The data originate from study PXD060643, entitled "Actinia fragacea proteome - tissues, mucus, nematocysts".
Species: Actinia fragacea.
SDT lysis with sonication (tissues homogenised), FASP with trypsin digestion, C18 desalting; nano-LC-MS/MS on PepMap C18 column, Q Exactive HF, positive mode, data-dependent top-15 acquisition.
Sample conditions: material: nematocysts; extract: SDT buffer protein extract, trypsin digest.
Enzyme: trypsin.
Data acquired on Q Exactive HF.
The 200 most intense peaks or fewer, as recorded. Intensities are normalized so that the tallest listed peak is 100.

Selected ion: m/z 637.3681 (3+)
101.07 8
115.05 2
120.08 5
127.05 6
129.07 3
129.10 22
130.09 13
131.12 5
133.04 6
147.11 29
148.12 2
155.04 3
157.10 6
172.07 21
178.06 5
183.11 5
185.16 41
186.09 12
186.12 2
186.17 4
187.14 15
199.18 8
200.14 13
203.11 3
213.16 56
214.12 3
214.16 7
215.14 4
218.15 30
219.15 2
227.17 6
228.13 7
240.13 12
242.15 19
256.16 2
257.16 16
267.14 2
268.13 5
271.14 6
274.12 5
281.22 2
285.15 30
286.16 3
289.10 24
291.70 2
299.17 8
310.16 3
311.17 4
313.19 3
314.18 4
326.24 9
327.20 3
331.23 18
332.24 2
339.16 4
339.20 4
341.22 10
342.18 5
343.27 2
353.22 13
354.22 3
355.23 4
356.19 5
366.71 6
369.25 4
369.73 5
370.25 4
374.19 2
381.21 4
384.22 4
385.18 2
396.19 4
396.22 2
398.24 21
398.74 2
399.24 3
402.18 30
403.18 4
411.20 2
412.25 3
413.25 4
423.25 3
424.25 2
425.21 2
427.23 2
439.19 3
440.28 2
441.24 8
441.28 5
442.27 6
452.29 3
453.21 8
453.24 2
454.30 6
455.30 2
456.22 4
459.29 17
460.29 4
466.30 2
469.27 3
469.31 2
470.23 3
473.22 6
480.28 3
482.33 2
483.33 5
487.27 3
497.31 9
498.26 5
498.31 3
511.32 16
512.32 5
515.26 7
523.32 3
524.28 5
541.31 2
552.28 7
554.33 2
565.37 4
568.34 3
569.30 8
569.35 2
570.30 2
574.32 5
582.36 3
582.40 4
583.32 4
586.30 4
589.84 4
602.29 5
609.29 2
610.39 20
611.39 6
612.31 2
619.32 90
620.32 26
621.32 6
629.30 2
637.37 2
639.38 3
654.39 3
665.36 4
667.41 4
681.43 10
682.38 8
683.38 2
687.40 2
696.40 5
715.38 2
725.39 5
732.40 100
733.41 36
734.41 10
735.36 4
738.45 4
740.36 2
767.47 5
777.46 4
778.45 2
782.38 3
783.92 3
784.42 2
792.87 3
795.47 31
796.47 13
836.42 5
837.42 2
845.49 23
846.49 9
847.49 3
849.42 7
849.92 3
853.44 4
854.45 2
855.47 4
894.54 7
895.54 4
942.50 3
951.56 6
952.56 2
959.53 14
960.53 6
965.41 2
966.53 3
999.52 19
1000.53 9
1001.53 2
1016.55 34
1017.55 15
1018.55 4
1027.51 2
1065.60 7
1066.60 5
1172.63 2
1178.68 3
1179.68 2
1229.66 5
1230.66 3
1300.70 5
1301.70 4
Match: VLIQGVAGGVGNLLC(cam)QLAK
Conf.: 99%
Modified residues: carbamidomethylation on C15 | Elemental formula: C84H148N24O24S | Precursor mass error: +0.3 ppm | Intensity explained: 74% | Order taken from the database: V1-L2
Peak annotations:
147.11	y1
218.15	y2
331.23	y3
459.29	y4
619.32	y5
310.16	y5^2
732.40	y6
366.71	y6^2
845.49	y7
423.25	y7^2
959.53	y8
1016.55	y9
1172.63	y11
1229.66	y12
1300.70	y13
213.16	b2
326.24	b3
454.30	b4
511.32	b5
610.39	b6
681.43	b7
738.45	b8
795.47	b9
894.54	b10
951.56	b11
1065.60	b12
1178.68	b13
129.10	y1-H2O
130.09	y1-NH3
200.14	y2-H2O
441.28	y4-H2O
442.27	y4-NH3
602.29	y5-NH3
715.38	y6-NH3
942.50	y8-NH3
999.52	y9-NH3
777.46	b9-H2O
185.16	a2
483.33	a5
767.47	a9
637.37	precursor^3
115.05	int GG
129.07	int AG
157.10	int GV
172.07	int GN
186.09	int QG
199.18	int LI-CO
214.12	int GGV
227.17	int LI
228.13	int NL
242.15	int IQ
271.14	int VGN
274.12	int LC(cam)
285.15	int QGV
289.10	int C(cam)Q
299.17	int IQG
313.19	int QLA
341.22	int NLL
355.23	int LIQ
356.19	int QGVA
384.22	int VGNL
398.24	int IQGV
402.18	int LC(cam)Q
412.25	int LIQG
473.22	int C(cam)QLA
515.26	int LLC(cam)Q
101.07	Imm-Q
133.04	Imm-C(cam)
148.12	y1 13C
186.17	a2 13C
214.16	b2 13C
219.15	y2 13C
286.16	int QGV 13C
332.24	y3 13C
399.24	int IQGV 13C
403.18	int LC(cam)Q 13C
455.30	b4 13C
460.29	y4 13C
512.32	b5 13C
611.39	b6 13C
620.32	y5 13C
621.32	y5 13C2
733.41	y6 13C
734.41	y6 13C2
796.47	b9 13C
846.49	y7 13C
847.49	y7 13C2
895.54	b10 13C
952.56	b11 13C
960.53	y8 13C
1000.53	y9-NH3 13C
1001.53	y9-NH3 13C2
1017.55	y9 13C
1018.55	y9 13C2
1066.60	b12 13C
1179.68	b13 13C
1230.66	y12 13C
1301.70	y13 13C